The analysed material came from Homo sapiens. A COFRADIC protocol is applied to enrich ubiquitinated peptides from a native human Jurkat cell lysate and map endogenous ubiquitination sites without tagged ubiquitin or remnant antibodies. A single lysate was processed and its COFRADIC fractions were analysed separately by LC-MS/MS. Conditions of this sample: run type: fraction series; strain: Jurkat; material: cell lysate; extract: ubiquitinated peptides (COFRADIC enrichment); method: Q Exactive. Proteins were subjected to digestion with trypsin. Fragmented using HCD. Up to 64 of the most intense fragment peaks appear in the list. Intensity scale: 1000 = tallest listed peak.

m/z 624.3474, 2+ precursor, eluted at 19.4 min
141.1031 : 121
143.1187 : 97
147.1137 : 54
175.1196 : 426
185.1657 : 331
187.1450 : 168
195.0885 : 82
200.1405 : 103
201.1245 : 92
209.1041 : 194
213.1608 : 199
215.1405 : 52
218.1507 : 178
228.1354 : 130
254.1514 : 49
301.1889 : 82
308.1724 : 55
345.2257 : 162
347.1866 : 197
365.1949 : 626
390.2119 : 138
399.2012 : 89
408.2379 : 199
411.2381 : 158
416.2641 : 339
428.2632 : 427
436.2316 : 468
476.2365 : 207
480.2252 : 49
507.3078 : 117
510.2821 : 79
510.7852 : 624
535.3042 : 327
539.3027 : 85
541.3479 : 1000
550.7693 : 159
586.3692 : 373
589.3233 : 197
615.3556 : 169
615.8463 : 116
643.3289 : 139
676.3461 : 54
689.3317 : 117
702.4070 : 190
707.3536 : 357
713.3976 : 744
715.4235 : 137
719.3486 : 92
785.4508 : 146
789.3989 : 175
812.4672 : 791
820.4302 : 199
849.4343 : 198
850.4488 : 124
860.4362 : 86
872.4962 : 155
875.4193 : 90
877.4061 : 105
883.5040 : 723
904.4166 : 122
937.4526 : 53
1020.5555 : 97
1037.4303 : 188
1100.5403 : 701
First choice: (ac)-KGHAVGDIPGVR (very strong, 99%)
Mods: acetylation on the N-terminus
Molecular formula: C54H90N18O16
Theoretical neutral mass: 1246.6782 Da
Mass error: +1.6 ppm
Explained intensity: 56%
Protein: Small ribosomal subunit protein uS12 (RPS23, P62266)
Position in protein: 108-119
Neutral mass: 1246.680 Da
Order taken from the database: K1-G2, G6-D7, P9-V11
Fragment ions: 143.1187 = a1, 175.1196 = y1, 195.0885 = internal GH, 200.1405 = a2, 209.1041 = internal HA, 228.1354 = b2, 254.1514 = internal PGV, 308.1724 = internal HAV, 347.1866 = b3-H2O, 365.1949 = b3, 408.2379 = a4, 411.2381 = y4-NH3, 428.2632 = y4, 436.2316 = b4, 507.3078 = a5, 510.7852 = y10++, 535.3042 = b5, 541.3479 = y5, 707.3536 = b7, 713.3976 = y7, 812.4672 = y8, 820.4302 = b8, 883.5040 = y9, 1020.5555 = y10